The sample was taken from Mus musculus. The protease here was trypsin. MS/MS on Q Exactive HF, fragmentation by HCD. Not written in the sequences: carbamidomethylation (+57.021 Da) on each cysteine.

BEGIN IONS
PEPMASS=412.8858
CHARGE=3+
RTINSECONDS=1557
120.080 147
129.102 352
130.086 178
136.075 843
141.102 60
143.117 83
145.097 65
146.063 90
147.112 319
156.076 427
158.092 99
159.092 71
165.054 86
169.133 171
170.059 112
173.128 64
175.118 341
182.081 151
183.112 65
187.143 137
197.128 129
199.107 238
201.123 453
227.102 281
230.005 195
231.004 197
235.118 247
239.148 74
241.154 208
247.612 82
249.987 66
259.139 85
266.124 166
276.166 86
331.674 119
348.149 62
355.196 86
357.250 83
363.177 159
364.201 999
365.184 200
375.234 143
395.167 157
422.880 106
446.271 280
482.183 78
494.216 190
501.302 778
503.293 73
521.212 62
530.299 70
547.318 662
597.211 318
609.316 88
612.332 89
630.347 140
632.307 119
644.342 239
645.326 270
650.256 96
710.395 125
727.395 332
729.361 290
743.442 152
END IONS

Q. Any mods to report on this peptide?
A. None.

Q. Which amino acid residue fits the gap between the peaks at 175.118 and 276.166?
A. Delta = 101.048; match: threonine (T) (residue mass 101.048).

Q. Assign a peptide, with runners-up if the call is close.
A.
1. MPHQPVTAVTR, confident, 99%

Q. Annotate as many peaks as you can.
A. 175.12 [y1+ +R], 276.17 [y2+ +T], 375.23 [y3+ +V], 446.27 [y4+ +A], 547.32 [y5+ +T], 743.44 [y7+ +PV], 494.22 [b4+], 247.61 [b4++], 158.09 [y1-NH3+], 259.14 [y2-NH3+], 348.15 [b3-H2O+]

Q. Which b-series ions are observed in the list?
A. b4.

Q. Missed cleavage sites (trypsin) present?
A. None.